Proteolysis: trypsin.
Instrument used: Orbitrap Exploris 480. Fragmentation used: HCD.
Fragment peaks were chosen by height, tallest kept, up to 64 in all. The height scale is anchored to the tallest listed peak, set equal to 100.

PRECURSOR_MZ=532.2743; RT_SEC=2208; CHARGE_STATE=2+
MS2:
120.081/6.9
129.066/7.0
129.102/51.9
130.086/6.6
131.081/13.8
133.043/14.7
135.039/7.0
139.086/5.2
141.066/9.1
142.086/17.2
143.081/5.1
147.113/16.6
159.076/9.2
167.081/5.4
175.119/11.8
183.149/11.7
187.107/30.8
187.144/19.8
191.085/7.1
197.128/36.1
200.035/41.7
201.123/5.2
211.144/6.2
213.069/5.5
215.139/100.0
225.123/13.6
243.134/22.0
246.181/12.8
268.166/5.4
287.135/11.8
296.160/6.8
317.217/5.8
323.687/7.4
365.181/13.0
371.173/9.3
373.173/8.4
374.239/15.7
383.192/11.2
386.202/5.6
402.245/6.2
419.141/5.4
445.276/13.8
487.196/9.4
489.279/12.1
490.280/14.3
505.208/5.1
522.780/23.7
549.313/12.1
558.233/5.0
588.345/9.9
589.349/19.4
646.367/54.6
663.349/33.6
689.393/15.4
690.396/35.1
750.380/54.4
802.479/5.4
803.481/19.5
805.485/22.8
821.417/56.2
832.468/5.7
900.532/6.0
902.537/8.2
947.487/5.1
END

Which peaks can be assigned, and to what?
y1 +K 147.113; y2 +V 246.181; y3 +A 317.217; y4 +G 374.239; y5 +A 445.276; y7 +MS 663.349; y8 +S 750.380; y9 +A 821.417; b2 +EL 243.134; y1-H2O 129.102; y1-NH3 130.086; b2-H2O 225.123; b3-H2O 296.160; b4-H2O 383.192; a2 215.139; internal-SAGA 287.135

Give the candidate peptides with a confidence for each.
- ELASMSAGAVK (prob. 0.99)

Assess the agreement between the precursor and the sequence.
The error is -3.7 ppm, given a calculated m/z of 532.2762.

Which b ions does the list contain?
b2.